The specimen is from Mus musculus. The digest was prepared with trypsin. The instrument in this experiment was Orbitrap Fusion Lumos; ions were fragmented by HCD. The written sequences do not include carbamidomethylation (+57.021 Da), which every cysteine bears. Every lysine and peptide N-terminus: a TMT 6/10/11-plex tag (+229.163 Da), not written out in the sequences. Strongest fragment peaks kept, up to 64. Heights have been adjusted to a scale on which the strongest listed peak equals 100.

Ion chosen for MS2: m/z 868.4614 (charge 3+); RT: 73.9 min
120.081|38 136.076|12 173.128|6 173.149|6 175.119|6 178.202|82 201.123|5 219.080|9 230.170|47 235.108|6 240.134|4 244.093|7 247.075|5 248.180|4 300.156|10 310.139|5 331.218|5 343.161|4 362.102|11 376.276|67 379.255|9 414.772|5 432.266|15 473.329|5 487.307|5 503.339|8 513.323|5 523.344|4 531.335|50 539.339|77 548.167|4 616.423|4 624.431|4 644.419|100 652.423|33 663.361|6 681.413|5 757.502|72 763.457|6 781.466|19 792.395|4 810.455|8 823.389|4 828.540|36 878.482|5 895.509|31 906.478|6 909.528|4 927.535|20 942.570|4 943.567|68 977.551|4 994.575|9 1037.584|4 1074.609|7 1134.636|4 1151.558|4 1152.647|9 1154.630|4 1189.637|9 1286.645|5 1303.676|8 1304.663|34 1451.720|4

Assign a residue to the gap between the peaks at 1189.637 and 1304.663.
The gap is 115.026, which matches aspartate (D), residue mass 115.027.

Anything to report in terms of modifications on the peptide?
Yes, this peptide has deamidation on N9.

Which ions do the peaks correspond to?
y(1)+	376.276
y(2)+	539.339
y(3)+	652.423
y(4)+	781.466
y(5)+	895.509
y(6)+	994.575
y(8)+	1152.647
b(1)+	331.218
b(2)+	432.266
b(3)+	531.335
b(4)+	644.419
b(5)+	757.502
b(6)+	828.540
b(7)+	943.567
b(8)+	1074.609
b(9)+	1189.637
b(10)+	1304.663
b(11)+	1451.720
y(4)-H2O+	763.457
y(5)-NH3+	878.482
y(6)-NH3+	977.551
y(8)-H2O+	1134.636
b(3)-H2O+	513.323
b(10)-H2O+	1286.645
a(3)+	503.339
a(4)+	616.423
internal-TV-CO	173.128
internal-TV	201.123
internal-DM-CO	219.080
internal-NE	244.093
internal-DM	247.075
internal-LAD	300.156
internal-VNE	343.161
internal-DMN[+0.9840]	362.102
imm F	120.081
imm Y	136.076
cleaved tag	230.170

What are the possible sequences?
TTVLLADMN[+0.9840]DFGTVNEIYK, probability 0.99

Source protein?
2-iminobutanoate/2-iminopropanoate deaminase (Rida, P52760), residues 79 to 97.

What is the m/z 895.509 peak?
The signal at m/z 895.509 corresponds to y(5)+, namely the last 5 residues (NEIYK), charge 1+.